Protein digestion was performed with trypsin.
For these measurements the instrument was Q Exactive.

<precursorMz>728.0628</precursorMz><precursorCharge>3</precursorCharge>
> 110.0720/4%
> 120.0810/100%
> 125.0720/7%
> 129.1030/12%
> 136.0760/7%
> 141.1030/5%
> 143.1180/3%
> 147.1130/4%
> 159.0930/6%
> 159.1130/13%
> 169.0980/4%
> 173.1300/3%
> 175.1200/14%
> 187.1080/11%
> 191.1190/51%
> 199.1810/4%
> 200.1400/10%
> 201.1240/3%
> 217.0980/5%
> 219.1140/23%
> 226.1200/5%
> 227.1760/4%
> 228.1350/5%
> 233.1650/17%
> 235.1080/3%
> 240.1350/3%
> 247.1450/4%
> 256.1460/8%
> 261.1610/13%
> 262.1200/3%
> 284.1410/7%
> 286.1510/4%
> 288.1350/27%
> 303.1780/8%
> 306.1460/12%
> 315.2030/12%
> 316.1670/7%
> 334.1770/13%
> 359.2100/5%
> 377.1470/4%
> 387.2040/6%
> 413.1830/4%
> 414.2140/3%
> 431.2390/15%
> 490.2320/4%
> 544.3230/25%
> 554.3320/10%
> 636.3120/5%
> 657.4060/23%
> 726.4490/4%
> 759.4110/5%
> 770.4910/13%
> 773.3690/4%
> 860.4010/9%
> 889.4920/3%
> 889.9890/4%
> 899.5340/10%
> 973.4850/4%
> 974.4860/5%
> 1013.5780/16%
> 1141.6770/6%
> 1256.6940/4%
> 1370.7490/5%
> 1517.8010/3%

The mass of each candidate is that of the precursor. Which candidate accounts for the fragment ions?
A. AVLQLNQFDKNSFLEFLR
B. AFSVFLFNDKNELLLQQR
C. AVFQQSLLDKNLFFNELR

AFSVFLFNDKNELLLQQR, labeled B. The number of matched b and y ions is 1 for A, 16 for B and 1 for C.

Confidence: 0.99
Peak labels: 120.08: imm. F; 159.11: internal SV-CO; 169.10: internal SV-H2O; 175.12: y1; 187.11: internal SV; 191.12: a2; 199.18: internal LL-CO; 217.10: internal FS-H2O; 219.11: b2; 227.18: internal LL; 233.17: internal FL-CO; 235.11: internal FS; 247.15: internal VF; 261.16: internal FL; 262.12: internal FN; 286.15: y2-NH3; 288.14: b3-H2O; 303.18: y2; 306.15: b3; 316.17: internal FSV-H2O; 334.18: internal FSV; 377.15: internal FND; 387.20: b4-H2O; 414.21: y3-NH3; 431.24: y3; 490.23: internal LFND; 544.32: y4; 657.41: y5; 759.41: y12²⁺; 770.49: y6; 889.49: y14²⁺; 889.99: y14²⁺ 13C; 899.53: y7; 1013.58: y8; 1141.68: y9; 1256.69: y10; 1370.75: y11; 1517.80: y12